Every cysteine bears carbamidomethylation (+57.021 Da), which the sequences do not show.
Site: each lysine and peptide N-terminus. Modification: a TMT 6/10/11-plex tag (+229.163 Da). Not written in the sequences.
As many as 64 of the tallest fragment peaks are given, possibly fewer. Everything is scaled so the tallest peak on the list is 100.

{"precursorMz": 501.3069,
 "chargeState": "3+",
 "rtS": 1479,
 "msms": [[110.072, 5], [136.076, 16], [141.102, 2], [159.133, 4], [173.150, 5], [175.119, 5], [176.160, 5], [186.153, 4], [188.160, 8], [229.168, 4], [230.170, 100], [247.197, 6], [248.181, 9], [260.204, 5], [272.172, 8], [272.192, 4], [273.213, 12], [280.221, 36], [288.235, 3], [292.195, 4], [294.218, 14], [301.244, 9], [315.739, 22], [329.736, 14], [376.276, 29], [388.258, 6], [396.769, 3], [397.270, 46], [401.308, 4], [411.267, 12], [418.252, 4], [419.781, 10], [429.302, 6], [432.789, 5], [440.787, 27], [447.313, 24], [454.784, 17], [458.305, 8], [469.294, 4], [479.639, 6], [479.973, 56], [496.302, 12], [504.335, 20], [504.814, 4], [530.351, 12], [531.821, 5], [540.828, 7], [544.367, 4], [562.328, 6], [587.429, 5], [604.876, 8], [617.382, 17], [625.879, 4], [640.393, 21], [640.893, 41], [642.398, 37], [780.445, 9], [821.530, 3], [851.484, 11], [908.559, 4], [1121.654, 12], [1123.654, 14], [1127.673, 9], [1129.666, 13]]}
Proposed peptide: KAYSM(ox)AK (prob. 0.99)
Modifications: oxidation on M5
Molecular formula: C59[13C]12H119N12[15N]3O17S
Theoretical neutral mass: 1500.8943 Da
Mass error: +3.1 ppm
Cleavages seen: 6 of 6
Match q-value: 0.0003
Organism: Mus musculus
Residues the ladder does not order: none
Ion assignments: 376.276 y1; 447.313 y2; 587.429 b1; 294.218 b1++; 329.736 b2++; 821.530 b3; 411.267 b3++; 908.559 b4; 454.784 b4++; 429.302 y2-H2O; 530.351 y3-CH4SO; 617.382 y4-CH4SO; 780.445 y5-CH4SO; 851.484 y6-CH4SO; 479.973 precursor-CH4SO+++; 136.076 Y immonium; 230.170 intact tag

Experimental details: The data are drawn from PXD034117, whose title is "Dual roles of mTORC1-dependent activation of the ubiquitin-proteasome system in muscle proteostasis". Biological source: Mus musculus. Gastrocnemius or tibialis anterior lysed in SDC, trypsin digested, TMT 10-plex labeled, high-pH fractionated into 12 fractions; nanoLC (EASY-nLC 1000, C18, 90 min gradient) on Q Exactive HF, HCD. Conditions of this sample: material: skeletal muscle. Proteolysis was carried out with trypsin. Instrument = Q Exactive HF.